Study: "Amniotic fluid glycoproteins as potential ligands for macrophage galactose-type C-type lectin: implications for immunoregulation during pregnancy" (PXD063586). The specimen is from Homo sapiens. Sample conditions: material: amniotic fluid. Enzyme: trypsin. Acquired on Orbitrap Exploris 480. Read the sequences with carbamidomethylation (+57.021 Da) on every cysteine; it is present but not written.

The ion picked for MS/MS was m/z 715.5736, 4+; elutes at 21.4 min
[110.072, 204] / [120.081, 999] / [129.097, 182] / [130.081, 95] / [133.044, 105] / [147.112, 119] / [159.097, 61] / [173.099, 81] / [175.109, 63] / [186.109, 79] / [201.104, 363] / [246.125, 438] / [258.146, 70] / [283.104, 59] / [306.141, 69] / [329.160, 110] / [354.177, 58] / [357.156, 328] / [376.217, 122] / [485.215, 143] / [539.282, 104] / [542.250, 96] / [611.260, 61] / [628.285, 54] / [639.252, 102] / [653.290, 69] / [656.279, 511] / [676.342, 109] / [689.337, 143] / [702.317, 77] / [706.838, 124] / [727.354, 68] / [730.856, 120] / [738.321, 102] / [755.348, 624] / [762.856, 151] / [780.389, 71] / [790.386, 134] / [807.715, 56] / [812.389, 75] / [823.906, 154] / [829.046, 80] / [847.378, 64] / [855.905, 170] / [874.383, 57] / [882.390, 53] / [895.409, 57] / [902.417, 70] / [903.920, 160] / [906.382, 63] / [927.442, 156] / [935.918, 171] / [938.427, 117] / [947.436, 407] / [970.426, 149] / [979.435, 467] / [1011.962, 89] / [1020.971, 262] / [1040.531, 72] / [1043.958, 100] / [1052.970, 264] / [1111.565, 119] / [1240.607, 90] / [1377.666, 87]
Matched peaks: 110.07 (imm H), 120.08 (imm F), 133.04 (imm C(cam)), 147.11 (y1), 201.10 (a1), 258.15 (y2-NH3), 329.16 (a2), 357.16 (b2), 376.22 (y3), 485.22 (b3), 539.28 (y4), 628.29 (a5), 639.25 (b5-NH3), 653.29 (y16(3+)), 656.28 (b5), 676.34 (y5), 689.34 (y11(2+)), 702.32 (y17(3+)), 727.35 (a6), 730.86 (y12-CH4SO(2+)), 738.32 (b6-NH3), 755.35 (b6), 762.86 (y12(2+)), 780.39 (y13-CH4SO(2+)), 790.39 (y6), 812.39 (y13(2+)), 823.91 (y14-CH4SO(2+)), 855.91 (y14(2+)), 902.42 (b7), 903.92 (y15-CH4SO(2+)), 927.44 (y7), 935.92 (y15(2+)), 947.44 (y16-CH4SO(2+)), 970.43 (y16-H2O(2+)), 979.44 (y16(2+)), 1020.97 (y17-CH4SO(2+)), 1040.53 (y8), 1043.96 (y17-H2O(2+)), 1052.97 (y17(2+)), 1111.57 (y9), 1240.61 (y10), 1377.67 (y11)
First choice: [+42.0106]-WQQGNVFSCSVM[+15.9949]HEALHNHYTQK
Est. probability: 90%
Close rivals: nothing close
Molecular formula: C124H179N37O38S2 | Calculated monoisotopic mass: 2858.2653 Da | Backbone bonds with an ion: 19 of 22 | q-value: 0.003 | Precursor neutral mass: 2858.265 Da | Order taken from the database: W1-Q2, G4-N5, T21-Q22